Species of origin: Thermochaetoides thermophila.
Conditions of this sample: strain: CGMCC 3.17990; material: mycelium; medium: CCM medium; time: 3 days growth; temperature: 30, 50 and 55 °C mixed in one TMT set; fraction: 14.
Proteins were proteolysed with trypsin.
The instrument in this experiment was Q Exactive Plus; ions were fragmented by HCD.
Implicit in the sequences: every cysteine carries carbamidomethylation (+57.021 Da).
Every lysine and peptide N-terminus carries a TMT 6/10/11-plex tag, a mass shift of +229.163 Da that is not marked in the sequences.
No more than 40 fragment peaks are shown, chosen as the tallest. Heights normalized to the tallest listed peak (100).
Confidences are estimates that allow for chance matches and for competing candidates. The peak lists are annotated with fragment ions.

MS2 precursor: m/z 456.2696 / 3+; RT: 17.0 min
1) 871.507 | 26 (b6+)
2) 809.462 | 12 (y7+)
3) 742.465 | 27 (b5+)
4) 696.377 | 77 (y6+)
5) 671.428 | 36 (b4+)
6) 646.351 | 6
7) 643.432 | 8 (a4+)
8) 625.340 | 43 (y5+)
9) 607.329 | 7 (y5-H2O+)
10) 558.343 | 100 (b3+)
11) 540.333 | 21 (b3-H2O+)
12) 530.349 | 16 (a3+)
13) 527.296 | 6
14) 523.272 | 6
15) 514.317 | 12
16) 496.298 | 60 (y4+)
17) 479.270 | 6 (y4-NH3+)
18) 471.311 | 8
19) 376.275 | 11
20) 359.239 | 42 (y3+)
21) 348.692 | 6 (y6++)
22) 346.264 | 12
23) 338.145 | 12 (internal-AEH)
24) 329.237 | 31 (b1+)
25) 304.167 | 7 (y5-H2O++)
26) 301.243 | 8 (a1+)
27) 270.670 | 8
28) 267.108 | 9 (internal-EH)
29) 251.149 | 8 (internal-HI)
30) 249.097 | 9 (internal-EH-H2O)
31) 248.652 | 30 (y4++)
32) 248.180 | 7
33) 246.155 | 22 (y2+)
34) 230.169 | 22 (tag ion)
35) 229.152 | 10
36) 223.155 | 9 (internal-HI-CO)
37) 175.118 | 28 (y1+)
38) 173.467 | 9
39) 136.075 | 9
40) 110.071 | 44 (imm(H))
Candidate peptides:
1. VQTLAEHIAR (almost certain)
Modifications: only the fixed ones
Monoisotopic mass: 1365.7931 Da
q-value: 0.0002
Taxon: Chaetomium thermophilum
Measured neutral mass: 1365.787 Da
Order taken from the database: Q2-T3